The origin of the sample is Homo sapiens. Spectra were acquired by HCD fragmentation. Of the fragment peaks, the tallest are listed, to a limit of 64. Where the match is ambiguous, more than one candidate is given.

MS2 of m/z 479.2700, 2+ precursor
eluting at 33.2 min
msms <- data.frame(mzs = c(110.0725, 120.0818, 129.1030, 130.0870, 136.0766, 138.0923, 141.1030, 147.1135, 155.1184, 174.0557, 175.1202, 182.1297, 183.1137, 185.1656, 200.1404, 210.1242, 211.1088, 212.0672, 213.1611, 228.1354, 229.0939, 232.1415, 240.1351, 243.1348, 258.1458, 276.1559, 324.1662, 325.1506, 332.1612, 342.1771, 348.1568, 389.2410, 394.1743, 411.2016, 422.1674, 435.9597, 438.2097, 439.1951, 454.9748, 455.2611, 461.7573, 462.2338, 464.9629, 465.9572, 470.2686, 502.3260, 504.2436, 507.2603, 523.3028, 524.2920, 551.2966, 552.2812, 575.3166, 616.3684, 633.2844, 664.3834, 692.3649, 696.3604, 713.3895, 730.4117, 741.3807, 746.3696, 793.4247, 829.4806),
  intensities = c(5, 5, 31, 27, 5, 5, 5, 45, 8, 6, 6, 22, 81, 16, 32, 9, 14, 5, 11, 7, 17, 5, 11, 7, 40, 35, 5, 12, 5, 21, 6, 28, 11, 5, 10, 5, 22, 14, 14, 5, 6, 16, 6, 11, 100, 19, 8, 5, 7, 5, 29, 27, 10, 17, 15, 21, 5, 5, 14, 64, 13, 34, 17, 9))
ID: QVNNLLEK
Probability: 0.90
PTMs: none
Calculated monoisotopic mass: 956.5291 Da
Intensity explained: 63%
From protein: COP9 signalosome complex subunit 4 (COPS4, Q9BT78)
Precursor neutral mass: 956.525 Da
Order taken from the database: none
Fragment assignments: y1-H2O at 129.10 | y1-NH3 at 130.09 | y1 at 147.11 | a2 at 200.14 | b2-H2O at 210.12 | b2-NH3 at 211.11 | b2 at 228.14 | internal NN at 229.09 | internal LE at 243.13 | y2-H2O at 258.15 | y2 at 276.16 | b3-H2O at 324.17 | b3-NH3 at 325.15 | b3 at 342.18 | y3 at 389.24 | b4-H2O at 438.21 | b4-NH3 at 439.20 | internal NNLL at 455.26 | prec-H2O 2+ at 470.27 | y4 at 502.33 | b5-H2O at 551.30 | b5-NH3 at 552.28 | y5 at 616.37 | b6-H2O at 664.38 | y6-NH3 at 713.39 | y6 at 730.41 | b7-H2O at 793.42 | y7 at 829.48